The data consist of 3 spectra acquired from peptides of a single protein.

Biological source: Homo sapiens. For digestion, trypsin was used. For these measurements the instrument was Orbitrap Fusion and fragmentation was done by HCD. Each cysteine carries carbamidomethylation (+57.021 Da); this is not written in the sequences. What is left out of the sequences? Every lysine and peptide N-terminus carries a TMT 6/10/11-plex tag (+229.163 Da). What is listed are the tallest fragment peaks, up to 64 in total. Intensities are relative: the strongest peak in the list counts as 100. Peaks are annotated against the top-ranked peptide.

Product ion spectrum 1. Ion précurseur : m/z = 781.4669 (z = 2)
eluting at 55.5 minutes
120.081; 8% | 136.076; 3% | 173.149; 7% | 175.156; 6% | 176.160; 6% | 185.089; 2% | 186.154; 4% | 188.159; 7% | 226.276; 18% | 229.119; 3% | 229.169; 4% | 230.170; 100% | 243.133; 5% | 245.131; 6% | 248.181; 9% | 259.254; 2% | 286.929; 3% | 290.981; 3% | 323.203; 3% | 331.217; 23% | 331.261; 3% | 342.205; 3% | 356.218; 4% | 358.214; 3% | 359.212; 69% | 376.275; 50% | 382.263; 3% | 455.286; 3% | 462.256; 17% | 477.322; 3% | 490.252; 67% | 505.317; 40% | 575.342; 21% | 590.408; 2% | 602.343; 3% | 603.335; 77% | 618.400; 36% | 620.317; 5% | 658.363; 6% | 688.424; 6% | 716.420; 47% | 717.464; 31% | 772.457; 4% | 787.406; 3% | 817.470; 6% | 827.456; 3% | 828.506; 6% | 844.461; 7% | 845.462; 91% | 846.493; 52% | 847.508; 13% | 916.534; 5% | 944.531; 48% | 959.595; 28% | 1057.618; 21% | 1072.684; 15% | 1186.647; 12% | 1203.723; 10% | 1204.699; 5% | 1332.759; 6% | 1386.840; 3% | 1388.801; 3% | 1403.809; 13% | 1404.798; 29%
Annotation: 229.119 is internal EV | 230.170 is tag ion | 243.133 is internal IE | 245.131 is internal ML | 331.217 is a1 | 356.218 is internal LIE | 358.214 is internal MLI | 359.212 is b1 | 376.275 is y1 | 455.286 is internal LIEV | 462.256 is a2 | 490.252 is b2 | 505.317 is y2 | 575.342 is a3 | 603.335 is b3 | 618.400 is y3 | 688.424 is a4 | 716.420 is b4 | 717.464 is y4 | 772.457 is p-18^2 | 817.470 is a5 | 827.456 is b5-18 | 828.506 is y5-18 | 845.462 is b5 | 916.534 is a6 | 944.531 is b6 | 959.595 is y6 | 1057.618 is b7 | 1072.684 is y7 | 1186.647 is b8 | 1203.723 is y8
Ranked matches:
1) EMLIEVIEK, probability 0.99

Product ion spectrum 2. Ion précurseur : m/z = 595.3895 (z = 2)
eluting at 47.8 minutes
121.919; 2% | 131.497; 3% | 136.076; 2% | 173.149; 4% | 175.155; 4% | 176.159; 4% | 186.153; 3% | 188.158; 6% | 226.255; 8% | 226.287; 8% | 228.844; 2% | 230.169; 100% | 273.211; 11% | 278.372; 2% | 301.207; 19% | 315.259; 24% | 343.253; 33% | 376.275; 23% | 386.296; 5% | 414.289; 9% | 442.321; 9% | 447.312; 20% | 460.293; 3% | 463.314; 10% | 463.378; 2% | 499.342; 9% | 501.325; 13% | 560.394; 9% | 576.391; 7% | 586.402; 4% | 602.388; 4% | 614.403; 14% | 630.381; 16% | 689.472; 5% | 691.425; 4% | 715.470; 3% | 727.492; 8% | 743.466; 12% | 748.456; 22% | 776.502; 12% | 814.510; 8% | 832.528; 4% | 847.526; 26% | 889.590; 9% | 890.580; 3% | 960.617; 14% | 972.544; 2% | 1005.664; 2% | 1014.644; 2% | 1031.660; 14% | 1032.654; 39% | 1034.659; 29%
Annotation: 230.169 is tag ion | 315.259 is a1 | 343.253 is b1 | 376.275 is y1 | 442.321 is b2 | 447.312 is y2 | 499.342 is b3 | 560.394 is y3 | 602.388 is a4 | 630.381 is b4 | 715.470 is a5 | 743.466 is b5 | 748.456 is y5 | 814.510 is b6 | 847.526 is y6
Ranked matches:
1) IVGMIAK, probability 0.99

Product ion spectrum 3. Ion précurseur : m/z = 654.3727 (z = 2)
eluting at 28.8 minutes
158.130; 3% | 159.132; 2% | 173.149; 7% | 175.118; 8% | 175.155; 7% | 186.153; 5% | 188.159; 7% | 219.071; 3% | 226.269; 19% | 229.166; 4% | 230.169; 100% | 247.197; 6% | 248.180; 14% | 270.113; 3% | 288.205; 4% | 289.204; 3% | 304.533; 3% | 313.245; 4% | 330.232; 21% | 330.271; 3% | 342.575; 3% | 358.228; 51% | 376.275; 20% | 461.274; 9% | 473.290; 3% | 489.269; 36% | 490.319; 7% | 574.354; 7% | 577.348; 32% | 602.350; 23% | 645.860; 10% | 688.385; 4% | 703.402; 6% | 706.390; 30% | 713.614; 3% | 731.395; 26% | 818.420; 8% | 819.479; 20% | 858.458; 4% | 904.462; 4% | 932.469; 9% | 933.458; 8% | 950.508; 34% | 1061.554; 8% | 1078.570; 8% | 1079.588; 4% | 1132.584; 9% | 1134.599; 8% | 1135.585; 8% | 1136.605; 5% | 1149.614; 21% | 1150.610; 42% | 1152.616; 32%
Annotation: 230.169 is tag ion | 330.232 is a1 | 358.228 is b1 | 376.275 is y1 | 461.274 is a2 | 473.290 is y2-17 | 489.269 is b2 | 490.319 is y2 | 574.354 is a3 | 577.348 is y3 | 602.350 is b3 | 645.860 is p-17^2 | 688.385 is y4-18 | 703.402 is a4 | 706.390 is y4 | 731.395 is b4 | 818.420 is b5 | 819.479 is y5 | 932.469 is b6 | 950.508 is y6
Ranked matches:
1) QMLESNK, probability 0.99

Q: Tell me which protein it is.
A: AP-3 complex subunit beta-1 (AP3B1, O00203).

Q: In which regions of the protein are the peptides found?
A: QMLESNK (49-55), IVGMIAK (66-72), EMLIEVIEK (186-194).

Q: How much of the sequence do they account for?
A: They cover 23 of 1094 residues (2%).